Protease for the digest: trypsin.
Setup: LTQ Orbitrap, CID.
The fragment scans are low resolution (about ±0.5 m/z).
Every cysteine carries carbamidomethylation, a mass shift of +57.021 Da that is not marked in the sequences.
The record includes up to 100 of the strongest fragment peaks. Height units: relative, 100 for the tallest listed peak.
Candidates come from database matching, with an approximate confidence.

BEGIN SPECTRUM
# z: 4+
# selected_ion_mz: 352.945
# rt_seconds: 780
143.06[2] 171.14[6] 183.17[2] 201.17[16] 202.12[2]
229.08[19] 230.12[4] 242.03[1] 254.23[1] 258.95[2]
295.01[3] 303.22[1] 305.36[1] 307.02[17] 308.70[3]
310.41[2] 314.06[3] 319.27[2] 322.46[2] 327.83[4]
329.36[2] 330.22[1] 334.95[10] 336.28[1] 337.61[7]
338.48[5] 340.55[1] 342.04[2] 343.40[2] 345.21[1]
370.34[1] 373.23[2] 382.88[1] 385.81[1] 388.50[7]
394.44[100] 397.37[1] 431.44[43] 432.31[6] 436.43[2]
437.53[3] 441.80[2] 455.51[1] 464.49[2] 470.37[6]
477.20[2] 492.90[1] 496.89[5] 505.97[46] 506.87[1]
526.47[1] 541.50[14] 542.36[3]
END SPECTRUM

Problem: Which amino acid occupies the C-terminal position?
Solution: Lysine (K).

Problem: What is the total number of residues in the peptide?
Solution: 15 amino acid residues.

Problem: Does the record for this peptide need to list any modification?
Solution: No, nothing to report.

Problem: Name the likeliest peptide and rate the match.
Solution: {"VEVAAGHGAGKPTSK": "99%"}

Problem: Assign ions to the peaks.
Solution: 394.44: y13(3+) | 505.97: y11(2+) | 229.08: b2 | 201.17: a2 | 541.50: y12(2+) | 334.95: y3 | 373.23: y8(2+) | 441.80: y9(2+)

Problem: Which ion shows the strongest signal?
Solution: Ion: y13(3+). m/z: 394.44. Corresponds to the last 13 residues (VAAGHGAGKPTSK), charge 3+.

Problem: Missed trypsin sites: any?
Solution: Zero missed sites.

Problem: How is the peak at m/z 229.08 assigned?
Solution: Identity of m/z 229.08: b2 - the first 2 residues (VE), charge 1+.

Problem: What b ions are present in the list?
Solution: b2.